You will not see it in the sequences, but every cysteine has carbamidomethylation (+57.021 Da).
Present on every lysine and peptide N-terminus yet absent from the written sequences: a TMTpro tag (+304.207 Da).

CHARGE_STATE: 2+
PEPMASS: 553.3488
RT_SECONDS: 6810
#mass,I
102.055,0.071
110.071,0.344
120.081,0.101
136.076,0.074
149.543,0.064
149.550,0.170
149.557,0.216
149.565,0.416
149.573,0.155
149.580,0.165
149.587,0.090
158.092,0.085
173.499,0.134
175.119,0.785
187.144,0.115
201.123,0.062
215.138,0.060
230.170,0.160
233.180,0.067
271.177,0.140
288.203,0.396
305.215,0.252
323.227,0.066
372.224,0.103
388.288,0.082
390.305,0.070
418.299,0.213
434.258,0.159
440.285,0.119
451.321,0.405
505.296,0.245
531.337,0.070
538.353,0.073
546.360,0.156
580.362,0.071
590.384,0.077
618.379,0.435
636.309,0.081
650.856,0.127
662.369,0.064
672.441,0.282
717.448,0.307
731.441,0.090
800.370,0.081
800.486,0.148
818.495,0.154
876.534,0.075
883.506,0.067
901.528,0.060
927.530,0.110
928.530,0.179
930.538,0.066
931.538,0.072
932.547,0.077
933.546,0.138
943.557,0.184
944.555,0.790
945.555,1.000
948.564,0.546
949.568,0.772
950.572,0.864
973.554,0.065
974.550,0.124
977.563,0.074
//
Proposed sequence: EALVTIR [95%]
PTMs: only the fixed ones
Elemental formula: C43[13C]7H89N11[15N]2O14
Error: +0.3 ppm
Share of listed intensity explained: 28%
Backbone bonds with an ion: 6 of 6
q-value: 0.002
Precursor neutral mass: 1104.683 Da
Ion assignments:
175.12,y1
288.20,y2
672.44,y6
434.26,b1
505.30,b2
618.38,b3
717.45,b4
818.50,b5
158.09,y1-NH3
271.18,y2-NH3
372.22,y3-NH3
800.49,b5-H2O
590.38,a3
102.06,immonium E
305.22,cleaved tag

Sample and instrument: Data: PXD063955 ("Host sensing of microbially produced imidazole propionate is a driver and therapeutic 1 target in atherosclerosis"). Sampled organism(s): Mus musculus. Digested with trypsin. Measured on Orbitrap Fusion (HCD).